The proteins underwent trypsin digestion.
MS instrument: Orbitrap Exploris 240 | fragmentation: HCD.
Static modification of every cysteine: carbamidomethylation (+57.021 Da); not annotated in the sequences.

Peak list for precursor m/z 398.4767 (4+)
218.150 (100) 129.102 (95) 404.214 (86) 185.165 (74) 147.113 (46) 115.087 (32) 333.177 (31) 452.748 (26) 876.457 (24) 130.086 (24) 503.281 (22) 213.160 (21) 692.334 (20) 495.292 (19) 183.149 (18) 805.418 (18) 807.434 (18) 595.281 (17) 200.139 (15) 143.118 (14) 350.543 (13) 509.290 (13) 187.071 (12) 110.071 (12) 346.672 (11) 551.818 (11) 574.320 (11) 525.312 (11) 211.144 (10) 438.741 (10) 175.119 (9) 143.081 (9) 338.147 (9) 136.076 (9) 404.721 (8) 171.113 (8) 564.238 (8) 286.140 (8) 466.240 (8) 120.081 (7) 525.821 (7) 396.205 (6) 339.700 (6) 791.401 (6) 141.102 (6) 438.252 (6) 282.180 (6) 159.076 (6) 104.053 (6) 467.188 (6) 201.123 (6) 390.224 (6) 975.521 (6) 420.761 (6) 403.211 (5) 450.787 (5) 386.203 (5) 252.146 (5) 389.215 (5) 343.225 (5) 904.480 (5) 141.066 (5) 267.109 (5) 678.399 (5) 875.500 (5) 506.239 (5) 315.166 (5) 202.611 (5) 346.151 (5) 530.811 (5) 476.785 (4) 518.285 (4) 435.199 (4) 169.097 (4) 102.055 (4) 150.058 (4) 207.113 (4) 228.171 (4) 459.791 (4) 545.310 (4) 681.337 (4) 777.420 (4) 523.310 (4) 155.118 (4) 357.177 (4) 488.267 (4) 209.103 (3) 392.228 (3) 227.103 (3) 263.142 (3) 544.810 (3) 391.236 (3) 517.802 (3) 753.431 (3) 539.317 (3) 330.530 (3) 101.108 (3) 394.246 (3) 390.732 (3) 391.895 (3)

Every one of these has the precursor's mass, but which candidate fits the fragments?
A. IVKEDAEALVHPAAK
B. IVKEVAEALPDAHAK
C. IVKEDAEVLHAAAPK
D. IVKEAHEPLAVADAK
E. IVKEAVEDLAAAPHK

IVKEAHEPLAVADAK, listed as D.

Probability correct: 99%
Peak labels: 147.11 = y(1), 218.15 = y(2), 333.18 = y(3), 404.21 = y(4), 202.61 = y(4)(2+), 503.28 = y(5), 252.15 = y(5)(2+), 574.32 = y(6), 213.16 = b(2), 678.40 = b(6), 339.70 = b(6)(2+), 807.43 = b(7), 904.48 = b(8), 452.75 = b(8)(2+), 509.29 = b(9)(2+), 544.81 = b(10)(2+), 129.10 = y(1)-H2O, 130.09 = y(1)-NH3, 200.14 = y(2)-H2O, 201.12 = y(2)-NH3, 315.17 = y(3)-H2O, 386.20 = y(4)-H2O, 185.17 = a(2), 143.12 = AV-CO internal, 159.08 = AD-CO internal, 171.11 = AV internal, 183.15 = PL-CO internal, 187.07 = AD internal, 209.10 = AH internal, 211.14 = PL internal, 227.10 = EP internal, 228.17 = VK internal, 267.11 = HE internal, 282.18 = PLA internal, 286.14 = VAD internal, 338.15 = EAH internal, 357.18 = AVAD internal, 435.20 = AHEP internal, 466.24 = KEAH internal, 467.19 = EAHE internal, 101.11 = imm(K), 102.06 = imm(E), 110.07 = imm(H), 545.31 = b(10)(2+) 13C